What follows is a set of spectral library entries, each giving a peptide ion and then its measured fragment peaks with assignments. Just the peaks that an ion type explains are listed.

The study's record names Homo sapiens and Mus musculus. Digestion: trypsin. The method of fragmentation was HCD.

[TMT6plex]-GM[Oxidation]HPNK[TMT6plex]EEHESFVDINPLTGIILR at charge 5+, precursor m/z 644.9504
(120.080; 0.05) = imm(F)
(175.118; 0.11) = y1
(183.148; 0.11) = internal-PL-28
(211.143; 0.06) = internal-PL
(230.168; 0.06) = cleaved tag
(271.176; 0.04) = y2-17
(272.158; 0.05) = internal-LTG
(312.190; 0.06) = internal-PLT
(384.259; 0.05) = y3-17
(385.245; 0.04) = internal-LTGI
(401.285; 0.10) = y3
(441.791; 0.14) = y8^2
(507.287; 0.06) = b3-64
(514.371; 0.08) = y4
(555.279; 0.09) = b10^3
(571.285; 0.15) = b3
(571.393; 0.40) = y5
(584.290; 0.13) = b11^3
(633.313; 0.09) = b12^3
(666.336; 0.13) = b13^3
(672.440; 1.00) = y6
(699.360; 0.08) = b8^2
(704.678; 0.87) = b14^3
(742.372; 0.13) = b15^3
(780.388; 0.26) = b16^3
(785.526; 0.14) = y7
(832.419; 0.07) = b10^2
(864.563; 0.07) = y8-18
(882.576; 0.28) = y8
(1056.511; 0.12) = b14^2
Estimated probability: 99%

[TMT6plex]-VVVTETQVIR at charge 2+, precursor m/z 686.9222
(175.119; 0.30) = y1
(230.170; 1.00) = cleaved tag
(271.177; 0.06) = y2-17
(288.201; 0.06) = y2
(301.243; 0.19) = a1
(329.238; 0.29) = b1
(428.307; 0.15) = b2
(527.376; 0.09) = b3
(616.377; 0.06) = y5
(628.422; 0.05) = b4
(678.413; 0.23) = precursor-17^2
(757.464; 0.09) = b5
(1044.599; 0.08) = y9
Estimated probability: 99%

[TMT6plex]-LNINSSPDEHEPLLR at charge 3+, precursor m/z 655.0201
(110.071; 0.35) = imm(H)
(175.118; 0.36) = y1
(213.087; 0.16) = internal-PD
(230.170; 0.58) = cleaved tag
(239.114; 0.07) = internal-EH-28
(249.098; 0.12) = internal-EH-18
(267.108; 0.19) = internal-EH
(315.257; 0.07) = a1
(342.128; 0.10) = internal-PDE
(343.254; 0.16) = b1
(382.724; 0.12) = y6^2
(438.240; 0.09) = y7-18^2
(447.244; 0.08) = y7^2
(457.297; 0.64) = b2
(498.339; 1.00) = y4
(504.761; 0.07) = y8^2
(542.386; 0.17) = a3
(553.285; 0.17) = y9^2
(570.381; 0.43) = b3
(608.230; 0.11) = internal-PDEHE
(627.380; 0.39) = y5
(668.834; 0.08) = b10^2
(684.423; 0.39) = b4
(733.360; 0.08) = b11^2
(743.462; 0.07) = a5
(753.443; 0.15) = b5-18
(764.440; 0.26) = y6
(771.455; 0.27) = b5
(830.491; 0.10) = a6
(840.478; 0.12) = b6-18
(841.467; 0.06) = b6-17
(858.483; 0.33) = b6
(893.484; 0.21) = y7
(1008.506; 0.13) = y8
(1070.567; 0.11) = b8
(1105.561; 0.41) = y9
(1192.596; 0.07) = y10
(1199.603; 0.11) = b9
Estimated probability: 99%